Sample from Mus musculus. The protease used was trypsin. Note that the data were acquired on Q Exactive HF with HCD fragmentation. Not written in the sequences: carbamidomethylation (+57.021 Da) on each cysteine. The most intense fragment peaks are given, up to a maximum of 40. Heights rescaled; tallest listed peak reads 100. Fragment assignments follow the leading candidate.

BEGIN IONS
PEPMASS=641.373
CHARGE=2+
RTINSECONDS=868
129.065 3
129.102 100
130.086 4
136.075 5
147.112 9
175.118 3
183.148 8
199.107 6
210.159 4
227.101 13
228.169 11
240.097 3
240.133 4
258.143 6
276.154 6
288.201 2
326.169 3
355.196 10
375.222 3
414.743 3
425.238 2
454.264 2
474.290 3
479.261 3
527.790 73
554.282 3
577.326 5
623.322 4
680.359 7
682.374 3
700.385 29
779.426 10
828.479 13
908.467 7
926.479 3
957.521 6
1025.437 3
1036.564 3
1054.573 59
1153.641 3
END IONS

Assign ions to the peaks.
y1+ +K (147.112); y2+ +E (276.154); y3+ +V (375.222); y4+ +V (474.290); y6+ +PE (700.385); y7+ +K (828.479); y7++ (414.743); y8+ +E (957.521); y8++ (479.261); y9+ +P (1054.573); y9++ (527.790); y10+ +V (1153.641); y10++ (577.326); b2+ +KV (228.169); b4+ +PE (454.264); y1-H2O+ (129.102); y1-NH3+ (130.086); y2-H2O+ (258.143); y6-H2O+ (682.374); y9-H2O+ (1036.564); b2-H2O+ (210.159); int(PE-CO) (199.107); int(PE) (227.101); int(VPE) (326.169); int(PEK) (355.196); int(PEVV) (425.238); int(PEVVE) (554.282); int(PEKPEV) (680.359)

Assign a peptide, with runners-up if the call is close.
#1 KVPEKPEVVEK, probability 99%

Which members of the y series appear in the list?
y1, y2, y3, y4, y6, y7, y8, y9 and y10.

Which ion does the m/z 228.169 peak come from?
The m/z 228.169 peak is b2+, meaning the first 2 residues (KV), charge 1+.

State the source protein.
Titin (Ttn, A2ASS6), residues 12698 to 12708.

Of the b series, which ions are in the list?
b2 and b4.